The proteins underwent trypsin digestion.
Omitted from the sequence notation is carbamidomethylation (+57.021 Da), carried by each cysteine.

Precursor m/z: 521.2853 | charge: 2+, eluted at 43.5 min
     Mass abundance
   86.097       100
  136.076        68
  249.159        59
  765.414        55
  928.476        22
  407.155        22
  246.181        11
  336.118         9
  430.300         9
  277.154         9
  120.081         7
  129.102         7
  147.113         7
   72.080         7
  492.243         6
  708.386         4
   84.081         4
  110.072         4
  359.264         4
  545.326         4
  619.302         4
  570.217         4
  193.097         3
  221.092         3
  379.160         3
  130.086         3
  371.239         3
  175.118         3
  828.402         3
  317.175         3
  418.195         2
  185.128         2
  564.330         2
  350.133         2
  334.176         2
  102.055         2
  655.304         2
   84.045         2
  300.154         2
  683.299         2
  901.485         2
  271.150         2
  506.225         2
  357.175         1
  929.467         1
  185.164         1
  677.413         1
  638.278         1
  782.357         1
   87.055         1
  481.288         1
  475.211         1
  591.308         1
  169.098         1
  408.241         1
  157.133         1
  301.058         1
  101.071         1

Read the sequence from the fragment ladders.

The precursor has m/z 521.2853 and charge 2+, which gives a neutral mass of 1040.556 Da.

y series, C-terminal end first, starting from the mass of water plus a proton (19.018):
y1 147.113: +128.095 = K
y2 246.181: +99.068 = V
y3 359.264: +113.083 = L/I
y4 430.300: +71.036 = A
y5 545.326: +115.026 = D
y6 708.386: +163.060 = Y
y7 765.414: +57.028 = G
y8 928.476: +163.062 = Y
Delta mass, final y ion to intact peptide (MH+): 113.09 = L/I

Starting from a proton (1.007), the b series reads from the N-terminus:
b2 277.154: +276.147 = a gap (could be L/I + Y, in either order)
b3 334.176: +57.022 = G
b(n) 683.299: +349.123 = a gap (could be W + Y, in either order)
Beyond the last b ion, up to the whole peptide (MH+, less water): 340.25 = a gap that this step does not resolve

This spectrum was matched to IYGYDAIVK, which has a computed mass of 1040.554 Da. Caveat: nothing in these steps tells L from I.

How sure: high, 99%
Interpreted peaks: 72.080: immonium V | 84.081: immonium K-NH3 | 86.097: immonium L/I | 129.102: y1-H2O | 130.086: y1-NH3 | 136.076: immonium Y | 147.113: y1 | 157.133: internal-AI-CO | 185.128: internal-AI | 193.097: internal-YG-CO | 221.092: internal-YG | 246.181: y2 | 249.159: a2 | 277.154: b2 | 300.154: internal-DAI | 334.176: b3 | 336.118: internal-GYD | 350.133: internal-YDA | 359.264: y3 | 407.155: internal-GYDA | 430.300: y4 | 545.326: y5 | 655.304: a6 | 683.299: b6 | 708.386: y6 | 765.414: y7 | 928.476: y8